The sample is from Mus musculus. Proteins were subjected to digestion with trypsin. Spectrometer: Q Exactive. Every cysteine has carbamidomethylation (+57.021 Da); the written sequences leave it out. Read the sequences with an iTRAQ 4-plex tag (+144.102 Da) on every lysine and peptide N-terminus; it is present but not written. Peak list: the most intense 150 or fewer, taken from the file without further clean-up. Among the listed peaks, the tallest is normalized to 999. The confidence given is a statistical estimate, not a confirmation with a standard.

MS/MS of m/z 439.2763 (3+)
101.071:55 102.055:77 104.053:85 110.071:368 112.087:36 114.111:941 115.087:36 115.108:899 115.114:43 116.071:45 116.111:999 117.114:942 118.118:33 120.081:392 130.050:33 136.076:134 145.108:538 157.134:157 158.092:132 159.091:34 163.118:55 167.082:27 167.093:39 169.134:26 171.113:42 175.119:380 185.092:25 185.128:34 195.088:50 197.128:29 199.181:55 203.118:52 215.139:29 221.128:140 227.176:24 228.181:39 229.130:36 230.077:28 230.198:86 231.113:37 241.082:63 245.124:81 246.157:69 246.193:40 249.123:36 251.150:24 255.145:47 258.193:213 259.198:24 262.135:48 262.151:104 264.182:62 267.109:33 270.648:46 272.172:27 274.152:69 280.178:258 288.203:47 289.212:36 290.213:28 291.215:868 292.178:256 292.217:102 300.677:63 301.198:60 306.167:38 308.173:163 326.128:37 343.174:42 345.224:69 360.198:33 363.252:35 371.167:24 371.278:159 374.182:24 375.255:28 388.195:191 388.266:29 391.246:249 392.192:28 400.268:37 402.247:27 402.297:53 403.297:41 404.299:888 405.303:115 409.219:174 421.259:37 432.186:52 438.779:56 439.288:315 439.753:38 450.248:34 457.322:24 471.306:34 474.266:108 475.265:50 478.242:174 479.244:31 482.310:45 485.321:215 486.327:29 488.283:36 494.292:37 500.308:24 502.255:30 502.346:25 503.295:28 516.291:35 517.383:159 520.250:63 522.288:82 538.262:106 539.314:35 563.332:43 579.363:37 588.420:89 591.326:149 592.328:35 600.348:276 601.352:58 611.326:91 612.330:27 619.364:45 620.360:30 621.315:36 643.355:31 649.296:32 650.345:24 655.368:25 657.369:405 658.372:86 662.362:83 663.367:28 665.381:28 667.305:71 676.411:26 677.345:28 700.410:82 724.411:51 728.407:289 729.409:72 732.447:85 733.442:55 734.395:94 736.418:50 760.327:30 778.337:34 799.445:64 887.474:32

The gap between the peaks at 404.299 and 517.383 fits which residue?
Spacing 113.084 -> leucine or isoleucine (L/I), residue mass 113.084.

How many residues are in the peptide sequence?
A total of 10 residues.

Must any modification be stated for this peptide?
No, nothing to report.

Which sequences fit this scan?
IINDGAAILK
Reliability: firm

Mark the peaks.
* 114.111 = tag reporter
* 115.108 = tag reporter
* 115.114 = tag reporter
* 116.111 = tag reporter
* 117.114 = tag reporter
* 118.118 = tag reporter isotope
* 145.108 = whole tag
* 230.198 = a1+
* 258.193 = b1+
* 259.198 = b1+ isotope
* 291.215 = y1+
* 292.217 = y1+ isotope
* 371.278 = b2+
* 404.299 = y2+
* 405.303 = y2+ isotope
* 457.322 = a3+
* 485.321 = b3+
* 486.327 = b3+ isotope
* 517.383 = y3+
* 588.420 = y4+
* 600.348 = b4+
* 601.352 = b4+ isotope
* 657.369 = b5+
* 658.372 = b5+ isotope
* 700.410 = a6+
* 728.407 = b6+
* 729.409 = b6+ isotope
* 799.445 = b7+

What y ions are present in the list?
y1, y2, y3 and y4.

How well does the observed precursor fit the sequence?
Theoretical m/z 439.2778; mass error -3.3 ppm.